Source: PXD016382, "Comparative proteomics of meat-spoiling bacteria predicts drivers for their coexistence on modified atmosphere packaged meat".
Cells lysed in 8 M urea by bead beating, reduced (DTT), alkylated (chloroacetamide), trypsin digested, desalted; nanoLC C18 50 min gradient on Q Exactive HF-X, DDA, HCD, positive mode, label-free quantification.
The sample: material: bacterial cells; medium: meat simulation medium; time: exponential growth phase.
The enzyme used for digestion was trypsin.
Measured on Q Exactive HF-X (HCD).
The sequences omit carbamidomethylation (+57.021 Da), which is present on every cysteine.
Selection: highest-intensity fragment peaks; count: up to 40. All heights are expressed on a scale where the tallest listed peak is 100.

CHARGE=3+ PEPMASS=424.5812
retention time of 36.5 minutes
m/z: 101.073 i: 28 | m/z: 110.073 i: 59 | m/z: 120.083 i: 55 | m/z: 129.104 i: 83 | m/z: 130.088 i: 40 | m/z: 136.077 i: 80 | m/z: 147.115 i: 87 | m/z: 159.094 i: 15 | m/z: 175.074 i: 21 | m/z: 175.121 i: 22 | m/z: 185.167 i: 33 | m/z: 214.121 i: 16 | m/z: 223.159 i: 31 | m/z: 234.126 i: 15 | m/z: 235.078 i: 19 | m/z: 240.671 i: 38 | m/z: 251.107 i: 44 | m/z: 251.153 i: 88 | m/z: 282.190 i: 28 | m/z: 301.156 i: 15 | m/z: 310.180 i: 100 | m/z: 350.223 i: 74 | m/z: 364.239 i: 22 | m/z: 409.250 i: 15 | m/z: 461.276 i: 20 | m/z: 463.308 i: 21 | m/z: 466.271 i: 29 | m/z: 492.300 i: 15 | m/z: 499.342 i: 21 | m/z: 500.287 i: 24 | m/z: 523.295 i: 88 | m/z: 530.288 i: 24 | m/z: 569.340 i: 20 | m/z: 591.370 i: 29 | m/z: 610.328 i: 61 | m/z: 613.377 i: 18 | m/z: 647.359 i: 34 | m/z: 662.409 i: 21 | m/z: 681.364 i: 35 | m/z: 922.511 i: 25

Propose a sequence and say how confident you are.
VLHIQASGGVYK
Confidence: confident

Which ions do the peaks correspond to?
y1+ 147.115, y2+ 310.180, y3+ 409.250, y4+ 466.271, y5+ 523.295, y6+ 610.328, y7+ 681.364, y9+ 922.511, y10++ 530.288, b3+ 350.223, b4+ 463.308, b5+ 591.370, b6+ 662.409, y1-H2O+ 129.104, y1-NH3+ 130.088, a2+ 185.167, int(GGV) 214.121, int(LH-CO) 223.159, int(LH) 251.153, int(SGGV) 301.156, int(LHI) 364.239, int(LHIQ) 492.300, immonium Q 101.073, immonium H 110.073, immonium Y 136.077

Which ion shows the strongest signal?
The ion observed at m/z 310.180 is y2+. It represents the last 2 residues (YK), charge 1+.